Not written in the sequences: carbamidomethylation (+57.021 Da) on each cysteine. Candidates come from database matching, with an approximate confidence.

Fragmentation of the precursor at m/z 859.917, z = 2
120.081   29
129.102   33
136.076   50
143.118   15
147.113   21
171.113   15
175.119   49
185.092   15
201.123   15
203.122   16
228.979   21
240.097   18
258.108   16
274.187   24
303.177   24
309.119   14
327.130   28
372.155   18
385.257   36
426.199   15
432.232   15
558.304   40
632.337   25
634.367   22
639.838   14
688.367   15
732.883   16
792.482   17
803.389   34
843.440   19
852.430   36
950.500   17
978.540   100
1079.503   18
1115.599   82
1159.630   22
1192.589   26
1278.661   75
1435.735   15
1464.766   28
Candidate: SPENVLM[Dioxidation]IPDSEISR [40%]
Interpreted peaks:
120.081   29 <n/a>
129.102   33 <n/a>
136.076   50 <n/a>
143.118   15 <n/a>
147.113   21 <n/a>
171.113   15 <n/a>
175.119   49 <y1>
185.092   15 <b2>
201.123   15 <n/a>
203.122   16 <n/a>
228.979   21 <n/a>
240.097   18 <n/a>
258.108   16 <n/a>
274.187   24 <n/a>
303.177   24 <n/a>
309.119   14 <n/a>
327.130   28 <n/a>
372.155   18 <n/a>
385.257   36 <n/a>
426.199   15 <n/a>
432.232   15 <n/a>
558.304   40 <n/a>
632.337   25 <n/a>
634.367   22 <n/a>
639.838   14 <n/a>
688.367   15 <n/a>
732.883   16 <n/a>
792.482   17 <n/a>
803.389   34 <y7>
843.440   19 <n/a>
852.430   36 <n/a>
950.500   17 <n/a>
978.540   100 <n/a>
1079.503   18 <y9>
1115.599   82 <n/a>
1159.630   22 <n/a>
1192.589   26 <y10>
1278.661   75 <n/a>
1435.735   15 <n/a>
1464.766   28 <n/a>

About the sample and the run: Sample conditions: organism: Metallosphaera javensis; material: whole cells; treatment: none (host monoculture). enzyme=trypsin. Data were collected with HCD fragmentation on Orbitrap Exploris 480.